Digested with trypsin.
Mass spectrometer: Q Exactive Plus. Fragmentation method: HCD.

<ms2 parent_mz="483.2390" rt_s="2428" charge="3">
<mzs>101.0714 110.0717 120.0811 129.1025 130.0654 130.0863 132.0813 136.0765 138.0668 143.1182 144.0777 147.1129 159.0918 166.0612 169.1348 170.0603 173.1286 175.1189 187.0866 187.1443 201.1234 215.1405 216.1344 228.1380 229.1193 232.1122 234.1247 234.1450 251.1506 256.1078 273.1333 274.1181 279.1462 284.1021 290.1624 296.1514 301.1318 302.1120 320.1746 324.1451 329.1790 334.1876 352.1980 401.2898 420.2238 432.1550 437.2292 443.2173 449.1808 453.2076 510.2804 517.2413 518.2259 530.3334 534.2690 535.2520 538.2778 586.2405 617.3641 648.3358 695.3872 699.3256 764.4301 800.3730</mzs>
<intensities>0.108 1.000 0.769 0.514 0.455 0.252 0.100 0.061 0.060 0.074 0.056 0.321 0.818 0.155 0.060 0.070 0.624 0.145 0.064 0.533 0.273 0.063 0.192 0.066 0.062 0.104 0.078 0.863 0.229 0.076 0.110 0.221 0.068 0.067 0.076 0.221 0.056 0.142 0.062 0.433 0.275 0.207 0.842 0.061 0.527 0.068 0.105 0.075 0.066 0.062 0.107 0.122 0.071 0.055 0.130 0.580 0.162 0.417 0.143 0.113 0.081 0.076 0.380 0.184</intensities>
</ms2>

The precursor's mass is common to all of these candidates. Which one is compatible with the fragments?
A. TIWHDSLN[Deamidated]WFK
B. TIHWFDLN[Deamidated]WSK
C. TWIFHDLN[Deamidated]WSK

Final answer: B, TIHWFDLN[Deamidated]WSK. The b and y ion matches total 3 for A, 9 for B and 6 for C.

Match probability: 0.98
Assigned peaks: y1 = 147.11; y2 = 234.15; y3 = 420.22; y4 = 535.25; y5 = 648.34; b2 = 215.14; b3 = 352.20; b4 = 538.28; b6 = 800.37; y1-H2O = 129.10; y1-NH3 = 130.09; y2-H2O = 216.13; y4-H2O = 517.24; y4-NH3 = 518.23; b3-H2O = 334.19; a2 = 187.14; a4 = 510.28; internal-DL-CO = 201.12; internal-DL = 229.12; internal-IH = 251.15; internal-WS-H2O = 256.11; internal-WS = 274.12; internal-HW-CO = 296.15; internal-N[Deamidated]W = 302.11; internal-HW = 324.15; internal-IHW = 437.23; internal-WFD = 449.18; internal-HWFD = 586.24; imm(H) = 110.07; imm(F) = 120.08; imm(W) = 159.09